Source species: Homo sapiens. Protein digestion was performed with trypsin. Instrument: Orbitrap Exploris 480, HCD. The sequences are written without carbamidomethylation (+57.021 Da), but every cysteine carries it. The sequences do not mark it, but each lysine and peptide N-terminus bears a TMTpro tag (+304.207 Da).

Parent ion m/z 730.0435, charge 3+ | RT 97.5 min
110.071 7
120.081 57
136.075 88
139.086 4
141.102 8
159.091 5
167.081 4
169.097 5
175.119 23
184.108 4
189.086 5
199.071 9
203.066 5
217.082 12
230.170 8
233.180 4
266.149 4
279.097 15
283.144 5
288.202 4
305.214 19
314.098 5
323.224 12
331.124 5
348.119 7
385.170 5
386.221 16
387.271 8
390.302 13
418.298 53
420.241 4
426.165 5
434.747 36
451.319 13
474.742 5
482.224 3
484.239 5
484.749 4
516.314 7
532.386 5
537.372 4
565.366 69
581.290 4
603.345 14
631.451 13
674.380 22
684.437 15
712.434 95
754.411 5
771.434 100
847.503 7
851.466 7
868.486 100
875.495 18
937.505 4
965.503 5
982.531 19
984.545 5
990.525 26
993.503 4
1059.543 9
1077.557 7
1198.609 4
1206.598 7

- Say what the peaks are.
  175.12 = y1 +R | 288.20 = y2 +L | 387.27 = y3 +V | 516.31 = y4 +E | 603.35 = y5 +S | 674.38 = y6 +A | 771.43 = y7 +P | 386.22 = y7++ | 868.49 = y8 +P | 434.75 = y8++ | 982.53 = y9 +N | 1198.61 = y11 +SE | 418.30 = b1 +I | 565.37 = b2 +F | 712.43 = b3 +F | 875.50 = b4 +Y | 990.53 = b5 +D | 1077.56 = b6 +S | 1206.60 = b7 +E | 754.41 = y7-NH3 | 851.47 = y8-NH3 | 965.50 = y9-NH3 | 1059.54 = b6-H2O | 390.30 = a1 | 537.37 = a2 | 684.44 = a3 | 847.50 = a4 | 141.10 = internal PA-CO | 169.10 = internal PA | 189.09 = internal SE-CO | 199.07 = internal SE-H2O | 203.07 = internal DS | 217.08 = internal SE | 266.15 = internal PPA | 279.10 = internal YD | 331.12 = internal SEN | 385.17 = internal PASE | 426.17 = internal FYD | 482.22 = internal PPASE | 484.24 = internal PASEV | 581.29 = internal PPASEV | 120.08 = immonium F | 136.08 = immonium Y | 305.21 = whole tag

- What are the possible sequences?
  1) IFFYDSENPPASEVLR - 99%

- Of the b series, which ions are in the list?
  b1, b2, b3, b4, b5, b6 and b7.

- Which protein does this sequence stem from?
  Serum paraoxonase/arylesterase 1 (PON1, P27169), residues 291 to 306.

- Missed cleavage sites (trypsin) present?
  None were missed.

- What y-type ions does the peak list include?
  y1, y2, y3, y4, y5, y6, y7, y8, y9 and y11.